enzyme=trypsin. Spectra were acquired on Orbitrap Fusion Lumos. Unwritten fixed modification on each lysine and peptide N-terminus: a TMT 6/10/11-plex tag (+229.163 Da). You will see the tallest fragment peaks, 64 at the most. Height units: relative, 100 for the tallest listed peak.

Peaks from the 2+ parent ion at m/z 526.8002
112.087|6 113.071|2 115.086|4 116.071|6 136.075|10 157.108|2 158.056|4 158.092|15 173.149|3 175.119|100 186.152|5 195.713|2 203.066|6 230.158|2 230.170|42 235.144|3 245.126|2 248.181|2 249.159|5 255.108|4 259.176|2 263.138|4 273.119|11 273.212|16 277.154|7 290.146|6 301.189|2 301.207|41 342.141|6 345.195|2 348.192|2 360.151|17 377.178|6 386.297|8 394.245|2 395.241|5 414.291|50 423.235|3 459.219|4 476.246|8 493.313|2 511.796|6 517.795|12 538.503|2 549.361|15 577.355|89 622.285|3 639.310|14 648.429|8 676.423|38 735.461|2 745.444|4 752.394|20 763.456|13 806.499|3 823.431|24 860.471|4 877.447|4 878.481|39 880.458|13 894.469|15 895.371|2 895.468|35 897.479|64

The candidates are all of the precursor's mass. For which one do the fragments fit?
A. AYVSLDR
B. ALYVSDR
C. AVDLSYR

Final answer: B, ALYVSDR.

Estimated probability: 0.99
Identified fragments: 112.09 immonium R-17; 136.08 immonium Y; 157.11 y1-18; 158.09 y1-17; 175.12 y1; 203.07 internal SD; 230.17 whole tag; 235.14 internal YV-28; 249.16 internal LY-28; 263.14 internal YV; 273.12 y2-17; 273.21 a1; 277.15 internal LY; 290.15 y2; 301.21 b1; 360.15 y3-17; 377.18 y3; 386.30 a2; 414.29 b2; 459.22 y4-17; 476.25 y4; 517.80 prec-18^2; 549.36 a3; 577.36 b3; 622.29 y5-17; 639.31 y5; 648.43 a4; 676.42 b4; 735.46 a5; 745.44 b5-18; 752.39 y6; 763.46 b5; 860.47 b6-18; 878.48 b6